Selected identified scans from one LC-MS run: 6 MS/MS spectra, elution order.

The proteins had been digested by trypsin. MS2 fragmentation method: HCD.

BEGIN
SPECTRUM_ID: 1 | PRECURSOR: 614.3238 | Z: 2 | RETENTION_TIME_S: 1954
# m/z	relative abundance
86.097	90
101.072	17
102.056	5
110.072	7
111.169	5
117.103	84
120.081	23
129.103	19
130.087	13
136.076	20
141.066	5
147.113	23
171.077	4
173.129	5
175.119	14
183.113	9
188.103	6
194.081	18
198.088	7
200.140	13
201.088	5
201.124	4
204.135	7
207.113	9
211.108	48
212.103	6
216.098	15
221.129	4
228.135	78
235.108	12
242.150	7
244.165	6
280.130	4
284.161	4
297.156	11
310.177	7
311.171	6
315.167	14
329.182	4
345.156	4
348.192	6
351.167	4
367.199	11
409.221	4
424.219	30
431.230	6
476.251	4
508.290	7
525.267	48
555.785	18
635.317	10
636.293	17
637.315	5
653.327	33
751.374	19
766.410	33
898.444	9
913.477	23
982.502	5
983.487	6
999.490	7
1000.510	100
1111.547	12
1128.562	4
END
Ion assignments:
147.11 → y1
310.18 → y2
367.20 → y3
424.22 → y4
525.27 → y5
653.33 → y6
766.41 → y7
913.48 → y8
1000.51 → y9
1128.56 → y10
228.14 → b2
315.17 → b3
129.10 → y1-H2O
130.09 → y1-NH3
635.32 → y6-H2O
982.50 → y9-H2O
983.49 → y9-NH3
1111.55 → y10-NH3
555.79 → y10-H2O^2+
211.11 → b2-NH3
297.16 → b3-H2O
200.14 → a2
188.10 → QS-CO internal
198.09 → QS-H2O internal
207.11 → SF-CO internal
216.10 → QS internal
235.11 → SF internal
242.15 → IQ internal
348.19 → SFI internal
476.25 → QSFI internal
86.10 → imm L/I
101.07 → imm Q
120.08 → imm F
136.08 → imm Y
Interpretation: VQSFIQTGGYK (confident)
Mods: none
Formula: C56H86N14O17
Observed mass: 1226.633 Da

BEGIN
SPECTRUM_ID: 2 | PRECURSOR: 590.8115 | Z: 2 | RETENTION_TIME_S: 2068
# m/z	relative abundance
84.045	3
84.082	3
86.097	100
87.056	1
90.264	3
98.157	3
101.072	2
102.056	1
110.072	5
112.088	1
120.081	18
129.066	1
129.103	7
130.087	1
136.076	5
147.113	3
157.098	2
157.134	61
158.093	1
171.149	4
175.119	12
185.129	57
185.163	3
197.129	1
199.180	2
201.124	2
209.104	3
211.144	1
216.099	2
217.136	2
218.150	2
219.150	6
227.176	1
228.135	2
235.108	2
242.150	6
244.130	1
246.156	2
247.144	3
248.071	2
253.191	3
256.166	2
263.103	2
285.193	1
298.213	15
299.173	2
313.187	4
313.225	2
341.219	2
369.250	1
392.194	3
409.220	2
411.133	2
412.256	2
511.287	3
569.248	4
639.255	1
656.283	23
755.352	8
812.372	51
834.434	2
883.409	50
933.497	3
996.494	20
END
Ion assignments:
175.12 → y1
246.16 → y2
409.22 → y3
569.25 → y4
656.28 → y5
755.35 → y6
812.37 → y7
883.41 → y8
996.49 → y9
185.13 → b2
298.21 → b3
369.25 → b4
158.09 → y1-NH3
392.19 → y3-NH3
639.26 → y5-NH3
157.13 → a2
101.07 → AG-CO internal
129.07 → AG internal
129.10 → GV-CO internal
157.10 → GV internal
199.18 → II-CO internal
227.18 → II internal
228.14 → AGV internal
235.11 → YA internal
242.15 → IAG internal
244.13 → GVS internal
248.07 → SC(+57.02) internal
341.22 → IAGV internal
411.13 → SC(+57.02)Y internal
86.10 → imm L/I
112.09 → imm R-NH3
136.08 → imm Y
Interpretation: AIIAGVSC(+57.02)YAR (confident)
Mods: carbamidomethylation on C8
Formula: C51H85N15O15S
Observed mass: 1179.608 Da

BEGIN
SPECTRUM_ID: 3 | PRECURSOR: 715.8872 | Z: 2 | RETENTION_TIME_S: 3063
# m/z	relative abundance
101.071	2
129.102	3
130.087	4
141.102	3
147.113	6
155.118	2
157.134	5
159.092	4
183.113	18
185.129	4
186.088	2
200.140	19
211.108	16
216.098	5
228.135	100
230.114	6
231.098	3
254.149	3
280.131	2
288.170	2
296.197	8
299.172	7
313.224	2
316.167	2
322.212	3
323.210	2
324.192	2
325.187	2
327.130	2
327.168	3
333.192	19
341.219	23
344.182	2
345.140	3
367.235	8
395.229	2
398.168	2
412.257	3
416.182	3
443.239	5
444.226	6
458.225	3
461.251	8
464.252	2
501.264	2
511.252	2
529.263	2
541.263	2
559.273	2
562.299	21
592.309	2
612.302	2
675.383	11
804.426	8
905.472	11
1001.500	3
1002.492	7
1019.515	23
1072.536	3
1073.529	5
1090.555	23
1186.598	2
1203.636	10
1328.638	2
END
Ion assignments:
147.11 → y1
333.19 → y2
461.25 → y3
562.30 → y4
675.38 → y5
804.43 → y6
905.47 → y7
1019.52 → y8
1090.56 → y9
1203.64 → y10
228.14 → b2
341.22 → b3
412.26 → b4
129.10 → y1-H2O
130.09 → y1-NH3
316.17 → y2-NH3
443.24 → y3-H2O
444.23 → y3-NH3
1001.50 → y8-H2O
1002.49 → y8-NH3
1072.54 → y9-H2O
1073.53 → y9-NH3
211.11 → b2-NH3
323.21 → b3-H2O
324.19 → b3-NH3
395.23 → b4-NH3
200.14 → a2
313.22 → a3
157.13 → LA-CO internal
185.13 → LA internal
186.09 → AN internal
216.10 → NT internal
230.11 → TQ internal
231.10 → TE internal
299.17 → NLA internal
327.13 → NTE-H2O internal
344.18 → TEI internal
345.14 → NTE internal
458.23 → NTEI internal
101.07 → imm Q
159.09 → imm W
Interpretation: LNLANTEITQWK (confident)
Mods: none
Formula: C64H103N17O20
Observed mass: 1429.760 Da

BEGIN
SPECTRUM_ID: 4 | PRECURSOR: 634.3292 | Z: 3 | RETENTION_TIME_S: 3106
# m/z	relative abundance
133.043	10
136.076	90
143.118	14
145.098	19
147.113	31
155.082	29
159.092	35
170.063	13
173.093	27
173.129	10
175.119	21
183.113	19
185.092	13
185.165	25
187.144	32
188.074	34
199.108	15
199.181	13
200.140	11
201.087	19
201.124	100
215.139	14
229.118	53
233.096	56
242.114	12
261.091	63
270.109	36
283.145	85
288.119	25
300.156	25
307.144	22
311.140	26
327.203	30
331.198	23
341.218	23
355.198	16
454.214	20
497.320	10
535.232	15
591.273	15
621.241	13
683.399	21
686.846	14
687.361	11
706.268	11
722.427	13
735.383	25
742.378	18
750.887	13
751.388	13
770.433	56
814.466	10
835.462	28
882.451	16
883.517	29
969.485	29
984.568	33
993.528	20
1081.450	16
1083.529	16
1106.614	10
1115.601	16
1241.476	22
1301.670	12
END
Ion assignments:
147.11 → y1
341.22 → y3
497.32 → y4
683.40 → y5
770.43 → y6
883.52 → y7
984.57 → y8
1115.60 → y9
1301.67 → y11
750.89 → y13^2+
173.09 → b2
288.12 → b3
742.38 → y13-NH3^2+
155.08 → b2-H2O
270.11 → b3-H2O
145.10 → a2
159.09 → imm W
751.39 → y13^2+ isotope
Interpretation: ATDIQADAMTLSWRPPK (confident)
Mods: none
Formula: C83H133N23O26S
Observed mass: 1899.966 Da
Another precursor seems to contribute: WNSFGITMGTR, charge 2, m/z 635.31; its peaks: y1 175.12, b4 535.23, y7 735.38, y8 882.45, y9 969.49, y10 1083.53

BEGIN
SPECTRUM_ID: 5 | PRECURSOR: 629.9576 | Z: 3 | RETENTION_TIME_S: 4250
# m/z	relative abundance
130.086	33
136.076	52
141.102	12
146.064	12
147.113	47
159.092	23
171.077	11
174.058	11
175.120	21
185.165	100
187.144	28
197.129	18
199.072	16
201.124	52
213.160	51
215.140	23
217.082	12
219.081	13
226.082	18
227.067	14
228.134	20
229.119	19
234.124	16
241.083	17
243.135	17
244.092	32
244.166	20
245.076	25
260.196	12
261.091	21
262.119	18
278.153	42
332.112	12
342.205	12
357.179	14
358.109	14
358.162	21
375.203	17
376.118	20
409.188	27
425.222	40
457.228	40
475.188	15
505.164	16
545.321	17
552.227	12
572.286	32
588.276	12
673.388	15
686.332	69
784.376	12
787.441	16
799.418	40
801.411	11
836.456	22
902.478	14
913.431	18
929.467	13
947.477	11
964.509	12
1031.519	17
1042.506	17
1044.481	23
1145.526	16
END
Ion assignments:
147.11 → y1
278.15 → y2
425.22 → y3
572.29 → y4
686.33 → y5
799.42 → y6
1042.51 → y8
213.16 → b2
342.21 → b3
457.23 → b4
588.28 → b5
130.09 → y1-NH3
185.17 → a2
357.18 → NEL internal
358.11 → EDM-H2O internal
375.20 → LNF internal
376.12 → EDM internal
409.19 → NFF internal
505.16 → EDME internal
Interpretation: VIEDMEENELNFFMK (confident)
Mods: none
Formula: C83H126N18O28S2
Observed mass: 1886.851 Da
Another precursor seems to contribute: DIEDELAWIR, charge 2, m/z 630.32; its peaks: y1 175.12, b2 229.12, b3 358.16, y4 545.32, y7 902.48, y8 1031.52

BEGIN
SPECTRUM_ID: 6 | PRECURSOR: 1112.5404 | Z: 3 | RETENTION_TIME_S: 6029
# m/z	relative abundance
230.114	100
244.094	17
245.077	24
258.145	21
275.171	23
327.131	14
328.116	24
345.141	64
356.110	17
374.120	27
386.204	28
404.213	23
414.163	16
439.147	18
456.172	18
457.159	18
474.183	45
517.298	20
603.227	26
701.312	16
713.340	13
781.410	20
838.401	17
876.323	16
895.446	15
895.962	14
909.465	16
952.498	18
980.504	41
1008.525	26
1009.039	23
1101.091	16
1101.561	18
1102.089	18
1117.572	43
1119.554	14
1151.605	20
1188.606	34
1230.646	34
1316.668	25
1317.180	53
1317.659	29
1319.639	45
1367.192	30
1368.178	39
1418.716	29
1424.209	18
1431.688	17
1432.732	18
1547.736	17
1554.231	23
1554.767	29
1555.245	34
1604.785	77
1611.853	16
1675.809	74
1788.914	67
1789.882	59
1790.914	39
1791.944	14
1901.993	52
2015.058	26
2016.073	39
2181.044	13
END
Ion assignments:
275.17 → y2
404.21 → y3
517.30 → y4
781.41 → y6
909.47 → y7
980.50 → y8
1117.57 → y9
1188.61 → y10
1319.64 → y11
1418.72 → y12
1604.79 → y14
1675.81 → y15
838.40 → y15^2+
1788.91 → y16
1901.99 → y17
2015.06 → y18
1101.09 → y20^2+
1151.61 → y21^2+
1230.65 → y23^2+
1316.67 → y25^2+
1367.19 → y26^2+
230.11 → b2
345.14 → b3
474.18 → b4
603.23 → b5
876.32 → b8
258.15 → y2-NH3
386.20 → y3-H2O
327.13 → b3-H2O
328.12 → b3-NH3
456.17 → b4-H2O
457.16 → b4-NH3
244.09 → QD internal
245.08 → DE internal
356.11 → DEE-H2O internal
374.12 → DEE internal
1317.18 → y25^2+ isotope
2016.07 → y18 isotope
Interpretation: TQDEETGDGTTSVIILAGEVMAHAQTYLEQK (confident)
Mods: none
Formula: C141H227N37O54S
Observed mass: 3334.599 Da